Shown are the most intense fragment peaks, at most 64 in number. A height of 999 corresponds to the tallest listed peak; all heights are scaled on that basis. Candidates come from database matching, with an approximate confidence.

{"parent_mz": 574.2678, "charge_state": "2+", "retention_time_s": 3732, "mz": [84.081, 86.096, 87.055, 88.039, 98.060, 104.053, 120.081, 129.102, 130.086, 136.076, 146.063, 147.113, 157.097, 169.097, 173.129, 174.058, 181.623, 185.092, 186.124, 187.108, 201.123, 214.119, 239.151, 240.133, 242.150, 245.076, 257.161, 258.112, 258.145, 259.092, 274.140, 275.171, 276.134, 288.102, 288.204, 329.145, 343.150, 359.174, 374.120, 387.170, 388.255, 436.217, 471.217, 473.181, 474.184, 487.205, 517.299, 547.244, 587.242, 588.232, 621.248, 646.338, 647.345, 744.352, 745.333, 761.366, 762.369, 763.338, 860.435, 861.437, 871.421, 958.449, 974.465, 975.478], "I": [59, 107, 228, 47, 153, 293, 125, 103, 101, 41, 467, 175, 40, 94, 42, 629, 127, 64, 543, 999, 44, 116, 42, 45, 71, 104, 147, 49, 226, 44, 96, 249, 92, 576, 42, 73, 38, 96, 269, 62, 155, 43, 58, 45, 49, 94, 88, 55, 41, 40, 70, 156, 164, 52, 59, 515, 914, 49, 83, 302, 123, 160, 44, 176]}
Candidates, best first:
* (ac)-MNVDEEIQK, probability 99%
Elemental formula: C47H78N12O19S | Monoisotopic mass: 1146.5227 Da | Precursor error: -1.4 ppm | Share of listed intensity explained: 48% | Observed mass: 1146.521 Da
Annotation: 147.113 is y1, 275.171 is y2, 388.255 is y3, 517.299 is y4, 646.338 is y5, 761.366 is y6, 860.435 is y7, 174.058 is b1, 288.102 is b2, 387.170 is b3, 129.102 is y1-H2O, 130.086 is y1-NH3, 257.161 is y2-H2O, 258.145 is y2-NH3, 146.063 is a1, 359.174 is a3, 329.145 is internal-NVD, 374.120 is internal-DEE, 487.205 is internal-DEEI, 84.081 is immonium K-NH3, 86.096 is immonium L/I, 87.055 is immonium N, 88.039 is immonium D, 104.053 is immonium M

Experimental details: In terms of species, the sample is from Arabidopsis thaliana. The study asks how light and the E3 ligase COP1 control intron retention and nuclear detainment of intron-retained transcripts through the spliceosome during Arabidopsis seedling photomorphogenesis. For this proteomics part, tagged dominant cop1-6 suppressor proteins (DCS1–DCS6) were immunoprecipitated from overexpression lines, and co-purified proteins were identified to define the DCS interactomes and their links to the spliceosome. Sample details: genotype: DCS1 overexpression (YFP tag); treatment: immunoprecipitation bait DCS1 (YFP tag). Proteolytic enzyme: trypsin. The spectra come from Orbitrap Fusion, and fragmentation was by HCD.